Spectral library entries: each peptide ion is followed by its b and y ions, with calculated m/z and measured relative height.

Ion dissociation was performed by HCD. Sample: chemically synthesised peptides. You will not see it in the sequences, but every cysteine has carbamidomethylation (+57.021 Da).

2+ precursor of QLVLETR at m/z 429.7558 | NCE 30
175.119|19 = y1
242.150|12 = b2
259.650|6 = y4 2+
276.167|57 = y2
309.184|6 = y5 2+
341.218|6 = b3
405.209|56 = y3
454.302|26 = b4
518.293|97 = y4
617.362|100 = y5
730.446|9 = y6

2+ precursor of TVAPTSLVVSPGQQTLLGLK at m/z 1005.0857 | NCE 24
147.113|8 = y1
201.123|13 = b2
272.160|6 = b3
317.218|15 = y3
430.302|9 = y4
470.261|6 = b5
557.293|10 = b6
670.377|15 = b7
769.445|27 = b8
770.459|7 = y15 2+
868.514|17 = b9
869.509|54 = y17 2+
905.028|24 = y18 2+
955.546|10 = b10
957.573|8 = y9
1054.625|79 = y10
1141.658|100 = y11
1240.726|73 = y12
1339.794|44 = y13
1452.878|10 = y14

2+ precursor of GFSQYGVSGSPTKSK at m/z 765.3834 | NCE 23
147.113|3 = y1
205.097|13 = b2
234.145|24 = y2
292.129|10 = b3
362.240|3 = y3
420.188|13 = b4
555.793|3 = y11 2+
560.340|24 = y5
583.251|22 = b5
619.822|18 = y12 2+
640.273|7 = b6
647.372|8 = y6
663.338|73 = y13 2+
704.394|26 = y7
739.341|23 = b7
791.426|84 = y8
826.373|13 = b8
890.494|15 = y9
947.516|100 = y10
970.427|9 = b10
1110.579|50 = y11
1238.638|2 = y12
1296.622|7 = b13
1325.670|2 = y13
1383.654|7 = b14

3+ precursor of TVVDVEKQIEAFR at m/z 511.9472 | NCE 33
175.119|15 = y1
201.123|69 = b2
300.192|36 = b3
322.187|7 = y2
393.224|8 = y3
446.256|16 = y7 2+
510.777|10 = y8 2+
522.267|19 = y4
560.311|26 = y9 2+
571.309|4 = b10 2+
617.825|39 = y10 2+
635.351|28 = y5
667.359|100 = y11 2+
716.893|7 = y12 2+
763.410|41 = y6
891.505|22 = y7
1020.547|13 = y8

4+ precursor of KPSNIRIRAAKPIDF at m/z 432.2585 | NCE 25
166.086|12 = y1
281.113|7 = y2
369.896|1 = b10 3+
394.197|1 = y3
444.946|1 = b12 3+
482.640|6 = b13 3+
483.304|1 = b8 2+
500.960|2 = y13 3+
515.806|1 = y9 2+
520.983|10 = b14 3+
533.311|100 = y14 3+
554.341|1 = b10 2+
618.388|1 = b11 2+

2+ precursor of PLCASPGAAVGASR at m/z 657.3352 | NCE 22
175.119|6 = y1
211.144|29 = b2
262.151|4 = y2
371.175|37 = b3
390.210|10 = y4
442.212|30 = b4
489.278|4 = y5
529.244|74 = b5
552.267|36 = y12 2+
560.315|4 = y6
608.809|14 = y13 2+
626.297|5 = b6
688.374|6 = y8
754.355|5 = b8
785.426|100 = y9
872.458|46 = y10
924.461|6 = b10
943.496|27 = y11
1103.526|33 = y12

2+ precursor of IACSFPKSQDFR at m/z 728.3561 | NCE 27
175.119|4 = y1
185.128|6 = b2
322.187|100 = y2
345.159|10 = b3
432.191|5 = b4
437.214|2 = y3
439.230|4 = y7 2+
512.764|4 = y8 2+
556.280|14 = y9 2+
565.273|3 = y4
579.260|5 = b5
636.296|47 = y10 2+
652.305|11 = y5
671.814|29 = y11 2+
780.400|5 = y6
804.407|1 = b7
877.453|89 = y7
891.439|2 = b8
1024.521|14 = y8
1111.553|18 = y9
1134.525|44 = b10
1271.584|10 = y10
1281.593|1 = b11
1342.621|2 = y11

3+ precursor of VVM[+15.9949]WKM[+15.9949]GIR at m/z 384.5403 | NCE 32
175.119|68 = y1
199.144|33 = b2
288.203|8 = y2
310.681|24 = y5 2+
345.224|76 = y3
346.180|11 = b3
403.721|60 = y6 2+
477.238|85 = y7 2+
492.260|94 = y4
526.773|37 = y8 2+
620.355|100 = y5
806.434|70 = y6
953.470|3 = y7

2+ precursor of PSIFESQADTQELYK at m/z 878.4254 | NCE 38
147.113|20 = y1
185.092|100 = b2
298.176|37 = b3
310.176|31 = y2
423.260|16 = y3
445.245|9 = b4
552.303|18 = y4
574.287|7 = b5
680.361|9 = y5
781.409|18 = y6
789.378|2 = b7
860.415|2 = b8
896.436|13 = y7
967.473|14 = y8
975.442|4 = b9
1095.532|4 = y9
1182.564|13 = y10
1311.606|7 = y11
1458.675|10 = y12

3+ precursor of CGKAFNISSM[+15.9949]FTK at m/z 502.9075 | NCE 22
147.113|4 = y1
248.160|1 = y2
315.152|4 = y5 2+
339.655|20 = b6 2+
358.668|14 = y6 2+
395.229|2 = y3
396.197|23 = b7 2+
415.210|5 = y7 2+
417.191|3 = b4
439.713|9 = b8 2+
542.264|5 = y4
564.260|6 = b5
629.296|35 = y5
673.842|4 = y12 2+
678.303|51 = b6
716.328|100 = y6
791.387|8 = b7
829.412|12 = y7

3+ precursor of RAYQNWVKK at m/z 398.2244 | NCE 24
147.113|41 = y1
187.642|3 = y3 2+
196.108|1 = b3 2+
228.146|34 = b2
260.137|19 = b4 2+
275.208|36 = y2
280.681|21 = y4 2+
317.159|6 = b5 2+
337.703|13 = y5 2+
374.276|94 = y3
391.209|100 = b3
401.732|2 = y6 2+
410.198|9 = b6 2+
483.264|4 = y7 2+
518.782|2 = y8 2+
519.267|85 = b4
523.780|12 = b8 2+
560.355|61 = y4
633.310|90 = b5
674.398|43 = y5
819.390|12 = b6
918.458|17 = b7

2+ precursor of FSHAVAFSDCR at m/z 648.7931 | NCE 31
175.119|8 = y1
235.108|2 = b2
335.150|85 = y2
372.167|45 = b3
443.204|39 = b4
450.177|4 = y3
531.743|56 = y9 2+
537.209|10 = y4
542.272|21 = b5
575.259|11 = y10 2+
613.309|11 = b6
684.277|29 = y5
755.314|80 = y6
760.378|4 = b7
847.410|1 = b8
854.383|100 = y7
925.420|85 = y8
962.437|4 = b9
1062.479|6 = y9
1149.511|1 = y10

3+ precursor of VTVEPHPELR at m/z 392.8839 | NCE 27
175.119|6 = y1
201.123|53 = b2
257.653|6 = y4 2+
288.203|17 = y2
300.192|1 = b3
326.182|27 = y5 2+
374.709|100 = y6 2+
417.246|4 = y3
429.234|1 = b4
439.230|13 = y7 2+
488.764|17 = y8 2+
514.298|92 = y4
539.288|30 = y9 2+
651.357|10 = y5
748.410|63 = y6
877.453|15 = y7
976.521|1 = y8

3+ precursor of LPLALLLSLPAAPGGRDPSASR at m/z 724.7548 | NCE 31
175.119|4 = y1
211.144|31 = b2
324.228|13 = b3
395.265|52 = b4
500.252|6 = y10 2+
508.349|41 = b5
517.273|59 = y5
535.771|3 = y11 2+
571.289|1 = y12 2+
619.815|61 = y13 2+
621.433|31 = b6
676.357|31 = y14 2+
719.873|100 = y15 2+
734.517|7 = b7
776.416|97 = y16 2+
821.549|1 = b8
828.496|3 = b17 2+
832.958|80 = y17 2+
889.500|47 = y18 2+
925.018|42 = y19 2+
981.560|26 = y20 2+
1030.087|5 = y21 2+